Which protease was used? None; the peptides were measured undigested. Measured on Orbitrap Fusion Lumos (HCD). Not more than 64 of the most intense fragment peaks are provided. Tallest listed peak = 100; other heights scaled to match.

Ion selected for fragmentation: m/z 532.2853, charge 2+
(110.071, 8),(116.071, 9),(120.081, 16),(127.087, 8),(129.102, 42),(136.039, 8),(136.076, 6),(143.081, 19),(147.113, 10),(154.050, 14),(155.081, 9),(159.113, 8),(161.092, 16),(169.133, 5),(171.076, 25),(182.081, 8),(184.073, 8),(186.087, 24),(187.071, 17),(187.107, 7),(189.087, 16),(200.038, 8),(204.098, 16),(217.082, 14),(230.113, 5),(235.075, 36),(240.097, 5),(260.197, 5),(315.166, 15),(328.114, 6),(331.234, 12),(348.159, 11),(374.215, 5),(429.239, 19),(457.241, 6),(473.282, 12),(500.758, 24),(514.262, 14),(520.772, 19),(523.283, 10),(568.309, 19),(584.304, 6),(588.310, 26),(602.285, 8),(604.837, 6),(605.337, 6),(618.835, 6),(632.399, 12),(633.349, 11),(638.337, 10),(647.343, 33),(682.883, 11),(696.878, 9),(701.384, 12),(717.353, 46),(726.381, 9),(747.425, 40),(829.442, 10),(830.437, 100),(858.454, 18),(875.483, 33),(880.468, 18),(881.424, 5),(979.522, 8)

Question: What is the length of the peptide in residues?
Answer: The peptide has 10 residues.

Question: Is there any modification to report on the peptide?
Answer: No, none to report.

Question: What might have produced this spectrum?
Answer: STQDTTVALK - 99%

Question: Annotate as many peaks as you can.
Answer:
mz,ion
129.102,y1-H2O
147.113,y1
161.092,a2
171.076,b2-H2O
189.087,b2
260.197,y2
331.234,y3
374.215,y7^2
429.239,y8-H2O^2
523.283,p-H2O^2
632.399,y6
747.425,y7
858.454,y8-NH3
875.483,y8

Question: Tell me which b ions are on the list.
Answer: b2.

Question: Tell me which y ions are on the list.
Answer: y1, y2, y3, y6, y7 and y8.

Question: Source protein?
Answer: CD109 antigen (CD109, Q6YHK3), residues 1180 to 1189.